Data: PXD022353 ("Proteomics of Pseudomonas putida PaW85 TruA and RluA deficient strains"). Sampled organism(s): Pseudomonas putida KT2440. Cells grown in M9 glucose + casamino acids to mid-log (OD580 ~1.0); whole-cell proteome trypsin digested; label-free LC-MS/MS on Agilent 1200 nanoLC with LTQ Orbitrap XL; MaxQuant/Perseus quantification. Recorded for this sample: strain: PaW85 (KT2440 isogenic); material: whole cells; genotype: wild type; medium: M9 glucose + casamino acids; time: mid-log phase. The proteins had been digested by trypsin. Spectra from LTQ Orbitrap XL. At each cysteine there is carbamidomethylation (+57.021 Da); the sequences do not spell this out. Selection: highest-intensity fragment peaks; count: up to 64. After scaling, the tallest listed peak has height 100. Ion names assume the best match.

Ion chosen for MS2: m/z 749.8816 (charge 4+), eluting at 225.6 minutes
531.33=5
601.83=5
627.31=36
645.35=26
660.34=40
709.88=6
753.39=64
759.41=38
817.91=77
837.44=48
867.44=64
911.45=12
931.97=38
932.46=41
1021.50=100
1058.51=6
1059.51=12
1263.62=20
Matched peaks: 531.33 -> y4+, 601.83 -> y10++, 645.35 -> y11++ +S, 709.88 -> y12++ +E, 753.39 -> y13++ +S, 817.91 -> y14++ +E, 867.44 -> y15++ +V, 931.97 -> y16++ +E, 660.34 -> b6+, 759.41 -> b7+ +V, 1021.50 -> b9+ +FD, 1263.62 -> b11+ +IE
Top candidate: RFAGIDVFDIEVESESPQAFIDTVRR
Assignment confidence: 90%
Mods: none | Molecular formula: C133H206N36O43 | Calculated monoisotopic mass: 2995.5039 Da | Error: -2.2 ppm | Intensity explained: 76% | Bonds covered: 11 of 25 | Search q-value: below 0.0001 | Protein: NADP-dependent malic enzyme (maeB, Q88CU5)